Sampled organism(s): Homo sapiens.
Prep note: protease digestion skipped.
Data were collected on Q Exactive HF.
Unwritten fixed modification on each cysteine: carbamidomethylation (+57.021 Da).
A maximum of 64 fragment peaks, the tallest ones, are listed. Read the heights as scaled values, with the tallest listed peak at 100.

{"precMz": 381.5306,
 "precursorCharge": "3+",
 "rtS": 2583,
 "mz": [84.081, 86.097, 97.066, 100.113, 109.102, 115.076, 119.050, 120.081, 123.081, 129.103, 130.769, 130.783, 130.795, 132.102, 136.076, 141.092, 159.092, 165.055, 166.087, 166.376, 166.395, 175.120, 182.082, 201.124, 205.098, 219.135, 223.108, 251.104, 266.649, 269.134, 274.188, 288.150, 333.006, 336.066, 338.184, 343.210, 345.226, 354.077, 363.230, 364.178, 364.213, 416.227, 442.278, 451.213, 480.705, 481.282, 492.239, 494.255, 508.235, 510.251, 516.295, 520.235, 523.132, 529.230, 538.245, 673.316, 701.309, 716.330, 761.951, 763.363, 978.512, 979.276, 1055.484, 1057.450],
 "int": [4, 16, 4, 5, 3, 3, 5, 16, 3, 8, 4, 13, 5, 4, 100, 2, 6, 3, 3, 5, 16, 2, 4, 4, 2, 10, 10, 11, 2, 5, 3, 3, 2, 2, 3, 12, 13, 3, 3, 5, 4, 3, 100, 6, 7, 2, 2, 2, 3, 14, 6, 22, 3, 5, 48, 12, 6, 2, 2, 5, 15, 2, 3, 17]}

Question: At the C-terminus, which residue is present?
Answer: Valine, i.e. V.

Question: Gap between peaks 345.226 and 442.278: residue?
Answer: That is a gap of 97.052, so it matches proline (P) (residue mass 97.053).

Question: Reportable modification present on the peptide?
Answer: None.

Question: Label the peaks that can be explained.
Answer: 136.076 [Y immonium]; 223.108 [YS-CO internal]; 251.104 [YS internal]; 274.188 [y2]; 288.150 [b2]; 345.226 [y3]; 442.278 [y4]; 451.213 [b3]; 510.251 [a4]; 520.235 [b4-H2O]; 538.245 [b4]; 673.316 [a5]; 701.309 [b5]

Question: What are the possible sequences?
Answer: RMYSYPARV (prob. 99%)

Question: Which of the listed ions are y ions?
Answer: y2, y3 and y4.

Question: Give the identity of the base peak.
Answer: It is y4 at m/z 442.278: the last 4 residues (PARV), charge 1+.